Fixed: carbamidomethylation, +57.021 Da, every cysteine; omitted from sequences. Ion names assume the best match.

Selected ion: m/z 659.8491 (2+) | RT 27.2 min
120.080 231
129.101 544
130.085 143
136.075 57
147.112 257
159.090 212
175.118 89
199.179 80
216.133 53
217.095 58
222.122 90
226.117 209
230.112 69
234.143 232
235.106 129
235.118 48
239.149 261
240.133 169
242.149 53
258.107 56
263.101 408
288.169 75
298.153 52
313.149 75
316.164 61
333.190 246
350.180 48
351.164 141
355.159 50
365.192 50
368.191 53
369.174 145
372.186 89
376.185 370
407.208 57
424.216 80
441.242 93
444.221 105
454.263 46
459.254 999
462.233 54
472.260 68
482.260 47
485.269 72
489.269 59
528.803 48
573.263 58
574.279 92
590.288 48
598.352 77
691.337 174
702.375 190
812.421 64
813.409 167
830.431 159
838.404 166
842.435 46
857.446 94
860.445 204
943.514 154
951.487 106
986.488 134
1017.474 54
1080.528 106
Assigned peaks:
147.112: y(1) +K
234.143: y(2) +S
459.254: y(4) +PQ
574.279: y(5) +D
702.375: y(6) +K
830.431: y(7) +Q
943.514: y(8) +L
472.260: y(8)^2
528.803: y(9)^2 +L
263.101: b(2) +FD
376.185: b(3) +L
489.269: b(4) +L
860.445: b(7) +QKD
129.101: y(1)-H2O
130.085: y(1)-NH3
216.133: y(2)-H2O
441.242: y(4)-H2O
812.421: y(7)-H2O
813.409: y(7)-NH3
407.208: y(7)-NH3^2
842.435: b(7)-H2O
235.106: a(2)
226.117: internal PQ
242.149: internal LQ
313.149: internal PQS
372.186: internal QKD
485.269: internal LQKD
120.080: imm F
Sequences that fit:
* FDLLQKDPQSK [secure, 99%]
Monoisotopic mass: 1317.6929 Da | Error: -7.0 ppm | Matched intensity: 60% | Bonds covered: 8 of 10 | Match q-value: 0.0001 | Protein: Queuine tRNA-ribosyltransferase (tgt, A5FNZ0) | Location: 3-13 | Observed mass: 1317.684 Da | Residues the ladder does not order: F1-D2, P8-Q9

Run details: Biological source: Flavobacterium johnsoniae UW101. Recorded for this sample: strain: UW101; material: soluble fraction; extract: SDS-PAGE gel bands, trypsin digest. Cleaved with trypsin. Which instrument? Orbitrap Fusion Lumos.